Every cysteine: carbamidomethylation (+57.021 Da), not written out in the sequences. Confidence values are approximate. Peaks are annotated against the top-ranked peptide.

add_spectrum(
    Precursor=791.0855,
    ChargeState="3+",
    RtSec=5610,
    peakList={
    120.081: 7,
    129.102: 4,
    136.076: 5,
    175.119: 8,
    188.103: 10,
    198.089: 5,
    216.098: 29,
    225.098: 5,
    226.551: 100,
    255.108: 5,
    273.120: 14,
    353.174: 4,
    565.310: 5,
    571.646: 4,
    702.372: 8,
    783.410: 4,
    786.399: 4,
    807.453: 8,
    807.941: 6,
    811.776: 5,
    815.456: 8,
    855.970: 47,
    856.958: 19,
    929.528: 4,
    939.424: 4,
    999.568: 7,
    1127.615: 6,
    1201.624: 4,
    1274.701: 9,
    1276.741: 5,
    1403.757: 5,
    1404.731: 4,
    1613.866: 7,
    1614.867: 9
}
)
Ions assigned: 175.119 y1+ +R, 565.310 y4+ +NYI, 702.372 y5+ +H, 815.456 y6+ +L, 999.568 y8+ +AL, 1127.615 y9+ +Q, 1274.701 y10+ +F, 1403.757 y11+ +E, 1613.866 y13+ +PL, 807.453 y13++, 855.970 y14++ +P, 216.098 b2+ +NT, 273.120 b3+ +G, 198.089 b2-H2O+, 255.108 b3-H2O+, 188.103 a2+, 120.081 immonium F, 136.076 immonium Y, 1614.867 y13+ isotope
Ranking:
* NTGLSTSPPLEFQALLHNYIR (secure, 99%)
Modified residues: none; Formula: C107H167N29O32; Calculated monoisotopic mass: 2370.2332 Da; Precursor mass error: +0.6 ppm; Matched intensity: 53%; Backbone bonds with an ion: 12 of 20

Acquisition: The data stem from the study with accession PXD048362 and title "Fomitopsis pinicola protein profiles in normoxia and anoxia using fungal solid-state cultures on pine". The material is from Fomitopsis pinicola. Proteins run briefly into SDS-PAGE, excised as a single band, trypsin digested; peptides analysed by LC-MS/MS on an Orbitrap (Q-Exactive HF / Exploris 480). The protein sample was treated with trypsin for digestion. Spectrometer: Orbitrap Exploris 480.